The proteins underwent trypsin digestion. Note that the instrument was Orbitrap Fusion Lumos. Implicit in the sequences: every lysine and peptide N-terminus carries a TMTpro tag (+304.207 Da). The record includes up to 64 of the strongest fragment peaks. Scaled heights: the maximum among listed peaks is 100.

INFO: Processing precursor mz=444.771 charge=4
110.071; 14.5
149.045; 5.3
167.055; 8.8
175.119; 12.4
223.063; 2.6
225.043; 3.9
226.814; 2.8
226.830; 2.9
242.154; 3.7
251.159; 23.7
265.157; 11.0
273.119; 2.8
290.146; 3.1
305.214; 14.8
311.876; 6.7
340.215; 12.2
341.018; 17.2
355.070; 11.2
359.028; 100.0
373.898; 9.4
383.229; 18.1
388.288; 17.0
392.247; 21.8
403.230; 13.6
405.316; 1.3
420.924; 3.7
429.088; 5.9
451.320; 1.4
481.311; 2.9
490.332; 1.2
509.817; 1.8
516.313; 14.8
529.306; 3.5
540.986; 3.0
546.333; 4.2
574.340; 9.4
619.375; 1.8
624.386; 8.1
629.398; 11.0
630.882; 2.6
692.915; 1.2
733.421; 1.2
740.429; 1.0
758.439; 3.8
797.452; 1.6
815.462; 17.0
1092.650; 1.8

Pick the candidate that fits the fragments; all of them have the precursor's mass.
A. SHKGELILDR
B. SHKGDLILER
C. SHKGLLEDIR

A
b and y ions that find a matching peak: 19 for A, 11 for B and 12 for C.

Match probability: 99%
Identified fragments:
| m/z | ion |
|---|---|
| 175.12 | y1 |
| 290.15 | y2 |
| 403.23 | y3 |
| 516.31 | y4 |
| 629.40 | y5 |
| 758.44 | y6 |
| 815.46 | y7 |
| 624.39 | y8^2+ |
| 692.92 | y9^2+ |
| 392.25 | b1 |
| 529.31 | b2 |
| 265.16 | b2^2+ |
| 481.31 | b3^2+ |
| 509.82 | b4^2+ |
| 340.22 | b4^3+ |
| 574.34 | b5^2+ |
| 383.23 | b5^3+ |
| 630.88 | b6^2+ |
| 420.92 | b6^3+ |
| 273.12 | y2-NH3 |
| 740.43 | y6-H2O |
| 797.45 | y7-H2O |
| 490.33 | int(KG) |
| 619.38 | int(KGE) |
| 110.07 | immonium H |
| 305.21 | intact tag |